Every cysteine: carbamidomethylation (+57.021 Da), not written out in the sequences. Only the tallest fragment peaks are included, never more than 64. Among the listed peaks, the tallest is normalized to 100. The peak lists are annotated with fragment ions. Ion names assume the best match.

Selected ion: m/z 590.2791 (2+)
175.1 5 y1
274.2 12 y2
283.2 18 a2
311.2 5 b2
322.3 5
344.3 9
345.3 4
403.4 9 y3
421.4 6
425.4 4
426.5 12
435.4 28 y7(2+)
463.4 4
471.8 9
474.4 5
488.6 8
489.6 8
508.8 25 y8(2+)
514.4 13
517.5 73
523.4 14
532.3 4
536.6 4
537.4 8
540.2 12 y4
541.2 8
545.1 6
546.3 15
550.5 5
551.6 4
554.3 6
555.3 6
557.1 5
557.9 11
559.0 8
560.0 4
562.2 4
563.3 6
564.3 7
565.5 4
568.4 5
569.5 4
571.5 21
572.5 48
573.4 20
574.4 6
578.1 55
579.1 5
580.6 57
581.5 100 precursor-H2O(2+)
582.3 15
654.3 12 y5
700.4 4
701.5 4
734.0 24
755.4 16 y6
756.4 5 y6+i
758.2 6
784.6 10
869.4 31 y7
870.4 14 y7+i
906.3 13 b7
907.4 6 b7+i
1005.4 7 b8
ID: YFNTNHEVR - high, 99%
Bonds covered: 8 of 8 | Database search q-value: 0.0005

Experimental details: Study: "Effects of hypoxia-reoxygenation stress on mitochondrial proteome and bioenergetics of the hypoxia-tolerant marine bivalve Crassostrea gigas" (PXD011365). The biological material was derived from Magallana gigas. Conditions of this sample: material: gill mitochondria; extract: phosphoprotein-enriched mitochondrial proteins. Digestion of the proteins employed trypsin. Fragmented using CID. Low-resolution MS/MS; allow 0.5 m/z on fragment masses.